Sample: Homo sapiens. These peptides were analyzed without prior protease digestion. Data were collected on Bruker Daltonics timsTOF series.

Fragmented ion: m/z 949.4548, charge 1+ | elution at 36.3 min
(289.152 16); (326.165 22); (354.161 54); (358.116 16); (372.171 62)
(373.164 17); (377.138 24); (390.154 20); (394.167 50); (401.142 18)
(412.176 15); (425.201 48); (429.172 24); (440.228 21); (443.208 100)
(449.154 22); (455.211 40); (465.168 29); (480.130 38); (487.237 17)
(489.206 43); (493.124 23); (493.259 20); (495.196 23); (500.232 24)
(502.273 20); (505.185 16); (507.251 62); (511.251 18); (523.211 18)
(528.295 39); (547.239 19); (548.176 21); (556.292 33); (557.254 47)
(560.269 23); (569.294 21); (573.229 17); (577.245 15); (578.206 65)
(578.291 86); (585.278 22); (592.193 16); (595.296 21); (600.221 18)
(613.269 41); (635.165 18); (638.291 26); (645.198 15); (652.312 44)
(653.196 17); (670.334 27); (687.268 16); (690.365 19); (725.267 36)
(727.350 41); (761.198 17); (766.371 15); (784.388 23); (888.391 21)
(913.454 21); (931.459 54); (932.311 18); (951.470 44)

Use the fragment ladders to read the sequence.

Precursor (1+) at m/z 949.4548: neutral mass 948.448 Da.

Starting from water plus a proton (19.018), the y series reads from the C-terminus:
y? 394.167: +375.149 = a gap, not read here
y? 507.251: +113.084 = L/I
y? 578.291: +71.040 = A
Delta (MH+ - last y): 371.16 = a gap, not read here

The b ladder begins at 1.007 (a proton) and is read from the N-terminus:
b? 372.171: +371.164 = a gap, not read here
b? 443.208: +71.037 = A
b? 556.292: +113.084 = L/I
b? 670.334: +114.042 = possibly N, or G + G
b? 727.350: +57.016 = G
b? 784.388: +57.038 = G
What remains between the final b ion and the whole peptide (MH+, less water)? 147.06 = F

From these steps alone: (371.164 Da)AL(114.042 Da)GGF. Leu and Ile weigh the same, so both are written L.

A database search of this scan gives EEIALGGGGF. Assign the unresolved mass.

371.164: EEI, 371.169 by calculation
114.042: GG, 114.043 by calculation
The peptide's calculated mass is 948.455 Da.

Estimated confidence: firm, 99%
Peak identities: b3 at 372.17, y5 at 394.17, b4 at 443.21, y6 at 507.25, a5 at 528.30, b5 at 556.29, y7 at 578.29, b6-H2O at 595.30, b7-H2O at 652.31, b7 at 670.33, b8 at 727.35, b9-H2O at 766.37, b9 at 784.39, p-H2O at 931.46